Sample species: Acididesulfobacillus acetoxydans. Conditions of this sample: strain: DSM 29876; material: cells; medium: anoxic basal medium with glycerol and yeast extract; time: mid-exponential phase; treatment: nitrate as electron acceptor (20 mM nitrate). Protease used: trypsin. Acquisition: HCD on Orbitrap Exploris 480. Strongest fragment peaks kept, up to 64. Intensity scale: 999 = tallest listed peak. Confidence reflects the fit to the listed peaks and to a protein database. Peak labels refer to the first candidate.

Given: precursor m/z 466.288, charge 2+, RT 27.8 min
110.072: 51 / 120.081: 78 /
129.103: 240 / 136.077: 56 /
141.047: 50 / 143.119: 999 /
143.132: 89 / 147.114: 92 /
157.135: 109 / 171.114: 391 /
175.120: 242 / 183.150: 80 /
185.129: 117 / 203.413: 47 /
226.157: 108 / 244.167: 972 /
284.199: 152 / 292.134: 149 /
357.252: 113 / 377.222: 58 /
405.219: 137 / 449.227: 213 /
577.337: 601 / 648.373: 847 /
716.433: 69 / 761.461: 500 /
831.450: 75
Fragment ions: 147.114 -> y1 +K | 244.167 -> y2 +P | 357.252 -> y3 +L | 577.337 -> y5 +GY | 648.373 -> y6 +A | 761.461 -> y7 +L | 171.114 -> b2 +GL | 284.199 -> b3 +L | 129.103 -> y1-H2O | 226.157 -> y2-H2O | 143.119 -> a2 | 157.135 -> internal LA-CO | 185.129 -> internal LA | 405.219 -> internal LAGY | 136.077 -> imm. Y
Candidate sequences:
#1 GLLAGYLPK	99%
Mods: none
Chemical formula: C45H74N10O11
Theoretical neutral mass: 930.5539 Da
Matched intensity: 82%
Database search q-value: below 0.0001
Observed mass: 930.561 Da